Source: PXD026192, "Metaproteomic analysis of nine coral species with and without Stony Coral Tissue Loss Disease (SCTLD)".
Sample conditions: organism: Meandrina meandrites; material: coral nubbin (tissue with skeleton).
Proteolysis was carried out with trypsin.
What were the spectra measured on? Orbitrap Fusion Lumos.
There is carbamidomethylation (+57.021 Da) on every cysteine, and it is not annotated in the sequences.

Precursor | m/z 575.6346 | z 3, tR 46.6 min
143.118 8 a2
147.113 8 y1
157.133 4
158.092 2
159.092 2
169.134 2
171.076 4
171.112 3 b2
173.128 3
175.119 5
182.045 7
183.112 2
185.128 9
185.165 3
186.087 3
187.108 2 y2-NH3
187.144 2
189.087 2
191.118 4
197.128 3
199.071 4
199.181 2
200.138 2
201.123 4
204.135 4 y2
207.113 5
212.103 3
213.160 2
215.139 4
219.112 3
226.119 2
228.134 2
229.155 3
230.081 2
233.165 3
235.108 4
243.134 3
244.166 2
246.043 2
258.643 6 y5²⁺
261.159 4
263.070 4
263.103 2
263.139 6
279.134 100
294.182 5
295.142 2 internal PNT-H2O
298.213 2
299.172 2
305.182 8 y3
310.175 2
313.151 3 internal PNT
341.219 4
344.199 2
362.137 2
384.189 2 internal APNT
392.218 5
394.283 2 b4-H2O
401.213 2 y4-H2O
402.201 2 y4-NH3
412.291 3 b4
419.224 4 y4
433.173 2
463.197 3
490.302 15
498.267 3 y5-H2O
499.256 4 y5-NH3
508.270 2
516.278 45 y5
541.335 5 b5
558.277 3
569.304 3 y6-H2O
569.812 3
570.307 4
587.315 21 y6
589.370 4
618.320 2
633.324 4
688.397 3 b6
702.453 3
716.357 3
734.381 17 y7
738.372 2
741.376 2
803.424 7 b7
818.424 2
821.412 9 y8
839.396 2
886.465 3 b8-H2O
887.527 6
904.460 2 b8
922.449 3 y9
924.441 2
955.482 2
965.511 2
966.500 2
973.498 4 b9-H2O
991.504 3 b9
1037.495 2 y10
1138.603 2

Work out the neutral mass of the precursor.
In daltons, 1723.882, from (m/z − 1.00728) × 3.

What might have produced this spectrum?
GLKLEFDTSFAPNTGK
Estimated probability: 99%

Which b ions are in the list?
b2, b4, b5, b6, b7, b8 and b9.